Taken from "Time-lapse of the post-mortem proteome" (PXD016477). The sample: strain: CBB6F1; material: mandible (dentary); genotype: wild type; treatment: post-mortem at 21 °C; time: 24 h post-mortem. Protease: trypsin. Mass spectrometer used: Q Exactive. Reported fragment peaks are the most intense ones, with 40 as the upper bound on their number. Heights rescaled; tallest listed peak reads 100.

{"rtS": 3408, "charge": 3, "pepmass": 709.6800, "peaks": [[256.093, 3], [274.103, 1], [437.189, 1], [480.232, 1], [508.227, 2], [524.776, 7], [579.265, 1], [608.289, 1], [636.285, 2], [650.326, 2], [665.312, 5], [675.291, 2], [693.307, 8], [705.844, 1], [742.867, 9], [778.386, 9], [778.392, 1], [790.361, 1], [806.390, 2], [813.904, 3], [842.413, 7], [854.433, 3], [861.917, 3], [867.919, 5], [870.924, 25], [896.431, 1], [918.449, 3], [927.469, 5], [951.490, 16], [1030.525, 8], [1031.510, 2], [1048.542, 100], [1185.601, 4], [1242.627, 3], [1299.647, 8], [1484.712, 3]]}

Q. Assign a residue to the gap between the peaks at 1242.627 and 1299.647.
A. The step is 57.020; glycine (G) has residue mass 57.021 and matches it.

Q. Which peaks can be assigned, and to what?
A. 854.433 is y8 | 951.490 is y9 | 1048.542 is y10 | 524.776 is y10 2+ | 1185.601 is y11 | 1242.627 is y12 | 1299.647 is y13 | 650.326 is y13 2+ | 1484.712 is y15 | 742.867 is y15 2+ | 778.386 is y16 2+ | 813.904 is y17 2+ | 842.413 is y18 2+ | 870.924 is y19 2+ | 927.469 is y20 2+ | 274.103 is b3 | 1030.525 is y10-H2O | 1031.510 is y10-NH3 | 705.844 is y14-NH3 2+ | 861.917 is y19-H2O 2+ | 256.093 is b3-H2O

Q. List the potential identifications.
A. GSELGGAAGQGGHPPGYTSLASR (almost certain)

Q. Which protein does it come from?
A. EMILIN-1 (Emilin1, Q99K41), residues 385 to 407.

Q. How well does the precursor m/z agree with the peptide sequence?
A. Expected m/z 709.6786; deviation +1.9 ppm.

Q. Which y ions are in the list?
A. y8, y9, y10, y11, y12, y13, y15, y16, y17, y18, y19 and y20.